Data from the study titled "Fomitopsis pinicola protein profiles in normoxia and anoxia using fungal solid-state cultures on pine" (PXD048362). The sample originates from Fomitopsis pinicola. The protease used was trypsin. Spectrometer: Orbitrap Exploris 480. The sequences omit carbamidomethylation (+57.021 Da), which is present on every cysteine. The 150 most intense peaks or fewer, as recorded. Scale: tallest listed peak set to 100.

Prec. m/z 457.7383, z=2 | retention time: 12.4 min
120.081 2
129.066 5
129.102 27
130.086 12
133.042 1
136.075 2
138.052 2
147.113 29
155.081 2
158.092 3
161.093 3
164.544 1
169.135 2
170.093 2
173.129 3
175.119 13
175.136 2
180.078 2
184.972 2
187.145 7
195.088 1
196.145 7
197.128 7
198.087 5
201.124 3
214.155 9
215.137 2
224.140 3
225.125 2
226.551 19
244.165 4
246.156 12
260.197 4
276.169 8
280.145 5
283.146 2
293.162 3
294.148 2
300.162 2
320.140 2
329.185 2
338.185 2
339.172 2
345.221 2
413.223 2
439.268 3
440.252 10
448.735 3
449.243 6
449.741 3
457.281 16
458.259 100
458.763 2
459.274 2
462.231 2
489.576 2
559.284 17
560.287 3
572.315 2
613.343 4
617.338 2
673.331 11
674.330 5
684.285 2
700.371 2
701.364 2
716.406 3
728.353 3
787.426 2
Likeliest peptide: QINPGETR - 99%
Elemental formula: C37H63N13O14 | Bonds covered: 5 of 7 | Protein: Probable beta-glucosidase G (FOMPIDRAFT_98148, S8DUK8)
Annotated peaks: 158.092 y1-17, 175.119 y1, 214.155 a2, 224.140 b2-18, 225.125 b2-17, 276.169 y2, 280.145 y5^2, 338.185 b3-18, 448.735 prec-18^2, 462.231 y4, 559.284 y5, 560.287 y5 13C, 673.331 y6, 674.330 y6 13C